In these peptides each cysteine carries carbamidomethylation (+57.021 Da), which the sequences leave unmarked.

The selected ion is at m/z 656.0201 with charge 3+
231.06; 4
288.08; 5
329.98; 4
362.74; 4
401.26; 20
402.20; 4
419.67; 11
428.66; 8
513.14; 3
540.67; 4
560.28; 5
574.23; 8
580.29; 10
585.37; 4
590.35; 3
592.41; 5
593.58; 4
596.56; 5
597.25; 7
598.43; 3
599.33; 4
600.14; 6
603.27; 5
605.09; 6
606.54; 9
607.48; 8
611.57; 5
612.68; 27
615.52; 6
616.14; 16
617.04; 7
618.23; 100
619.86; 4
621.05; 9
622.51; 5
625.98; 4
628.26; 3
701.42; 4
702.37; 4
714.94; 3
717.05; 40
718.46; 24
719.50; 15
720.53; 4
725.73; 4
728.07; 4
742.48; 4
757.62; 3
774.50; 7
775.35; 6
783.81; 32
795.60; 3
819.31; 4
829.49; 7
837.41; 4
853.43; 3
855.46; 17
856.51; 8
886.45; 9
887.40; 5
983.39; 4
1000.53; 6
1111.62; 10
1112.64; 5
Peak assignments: y3+ (401.26); y6+ (718.46); y7+ (855.46); b7+ (829.49); b8+ (886.45); b10+ (1111.62); b14++ (783.81); b16+++ (612.68); y5-H2O+ (599.33); b11-H2O++ or b11-NH3++ (616.14); y3+ 13C (402.20); y6+ 13C (719.50); y7+ 13C (856.51); b8+ 13C (887.40); b10+ 13C (1112.64)
Proposed sequence: DQIRTSQGPKHTSEIRL
Conf.: very strong, 98%
Modifications: none | Formula: C82H140N28O28 | Error: -0.4 ppm | Intensity explained: 35% | Bonds covered: 6 of 16 | Organism: Schizosaccharomyces pombe | Measured neutral mass: 1965.038 Da | Order not shown by the fragments: D1-Q7, P9-K10, T12-E14, I15-R16

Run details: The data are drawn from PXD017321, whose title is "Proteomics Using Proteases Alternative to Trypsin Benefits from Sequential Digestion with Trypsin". The sample was taken from Schizosaccharomyces pombe OY26. Sample conditions: strain: oy26; material: whole cell lysate; extract: in-gel digest with AspN. Proteolysis was carried out with Asp-N. The mass spectrometer used was LTQ Orbitrap Elite, with CID as the fragmentation method. Fragments were measured at unit resolution, so match them within 0.5 m/z.